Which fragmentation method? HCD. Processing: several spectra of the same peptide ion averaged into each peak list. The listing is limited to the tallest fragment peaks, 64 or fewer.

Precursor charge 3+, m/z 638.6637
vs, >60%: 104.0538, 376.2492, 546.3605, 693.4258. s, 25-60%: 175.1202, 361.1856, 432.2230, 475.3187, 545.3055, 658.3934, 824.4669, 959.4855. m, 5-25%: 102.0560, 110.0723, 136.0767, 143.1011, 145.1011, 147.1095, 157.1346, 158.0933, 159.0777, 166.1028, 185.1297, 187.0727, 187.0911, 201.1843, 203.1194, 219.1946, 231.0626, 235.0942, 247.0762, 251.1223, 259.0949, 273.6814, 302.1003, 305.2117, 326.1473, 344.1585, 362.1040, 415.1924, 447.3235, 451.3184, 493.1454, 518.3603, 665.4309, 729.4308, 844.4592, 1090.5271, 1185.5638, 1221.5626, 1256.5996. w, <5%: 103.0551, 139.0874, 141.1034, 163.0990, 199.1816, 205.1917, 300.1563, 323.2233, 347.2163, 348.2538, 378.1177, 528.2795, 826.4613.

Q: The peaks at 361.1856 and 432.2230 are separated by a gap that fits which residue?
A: The gap equals 71.0374 and corresponds to alanine (A), which has a residue mass of 71.0371.

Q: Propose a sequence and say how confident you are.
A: [+304.2054]-AVAFMMDDALLAGER (confident, 99%)

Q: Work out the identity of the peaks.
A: 175.12 -> y1 +R | 361.19 -> y3 +GE | 432.22 -> y4 +A | 545.31 -> y5 +L | 658.39 -> y6 +L | 729.43 -> y7 +A | 844.46 -> y8 +D | 959.49 -> y9 +D | 1090.53 -> y10 +M | 1221.56 -> y11 +M | 376.25 -> b1 +[+304.2054]-A | 475.32 -> b2 +V | 546.36 -> b3 +A | 693.43 -> b4 +F | 824.47 -> b5 +M | 1185.56 -> b8 +MDD | 1256.60 -> b9 +A | 158.09 -> y1-NH3 | 344.16 -> y3-NH3 | 415.19 -> y4-NH3 | 528.28 -> y5-NH3 | 348.25 -> a1 | 447.32 -> a2 | 518.36 -> a3 | 665.43 -> a4 | 157.13 -> internal AL-CO | 159.08 -> internal DA-CO | 185.13 -> internal AL | 187.07 -> internal DA | 231.06 -> internal DD | 247.08 -> internal MD | 300.16 -> internal DAL | 302.10 -> internal DDA | 362.10 -> internal MDD | 378.12 -> internal MMD | 493.15 -> internal MMDD | 102.06 -> E immonium | 104.05 -> M immonium | 305.21 -> cleaved tag

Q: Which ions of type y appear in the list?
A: y1, y3, y4, y5, y6, y7, y8, y9, y10 and y11.

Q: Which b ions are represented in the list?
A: b1, b2, b3, b4, b5, b8 and b9.